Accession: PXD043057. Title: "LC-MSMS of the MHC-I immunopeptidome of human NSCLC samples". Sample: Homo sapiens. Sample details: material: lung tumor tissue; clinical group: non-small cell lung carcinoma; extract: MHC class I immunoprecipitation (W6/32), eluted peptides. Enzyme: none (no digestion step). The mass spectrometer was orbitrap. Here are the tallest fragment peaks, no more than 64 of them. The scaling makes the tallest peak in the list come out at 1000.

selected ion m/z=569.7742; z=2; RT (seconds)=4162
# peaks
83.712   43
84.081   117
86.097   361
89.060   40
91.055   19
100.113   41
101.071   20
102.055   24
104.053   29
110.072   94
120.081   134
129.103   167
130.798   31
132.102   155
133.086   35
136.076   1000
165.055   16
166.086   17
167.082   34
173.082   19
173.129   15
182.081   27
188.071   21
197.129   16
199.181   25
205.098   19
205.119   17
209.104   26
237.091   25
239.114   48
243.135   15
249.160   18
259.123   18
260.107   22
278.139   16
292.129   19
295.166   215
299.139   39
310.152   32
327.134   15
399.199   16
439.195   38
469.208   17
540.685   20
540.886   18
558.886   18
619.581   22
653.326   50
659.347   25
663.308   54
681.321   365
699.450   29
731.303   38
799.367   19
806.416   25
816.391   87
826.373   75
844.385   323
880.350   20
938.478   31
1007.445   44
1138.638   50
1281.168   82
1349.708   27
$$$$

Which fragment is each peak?
imm. Y 136.076
b6 681.321
imm. L/I 86.097
b7 844.385
y2 295.166
y1 132.102
imm. H 110.072
a7 816.391
b7-18 826.373
b6-18 663.308
a6 653.326
b2 239.114
b8 1007.445
int YY-28 299.139
b4 439.195
b3 310.152
int HA 209.104
imm. E 102.055
int YY 327.134
int EL 243.135

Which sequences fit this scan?
THAEELYYL
Certainty: near certain

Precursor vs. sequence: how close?
The calculated m/z is 569.7744, so the error is -0.3 ppm.

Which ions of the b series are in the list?
b2, b3, b4, b6, b7 and b8.

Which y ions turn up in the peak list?
y1 and y2.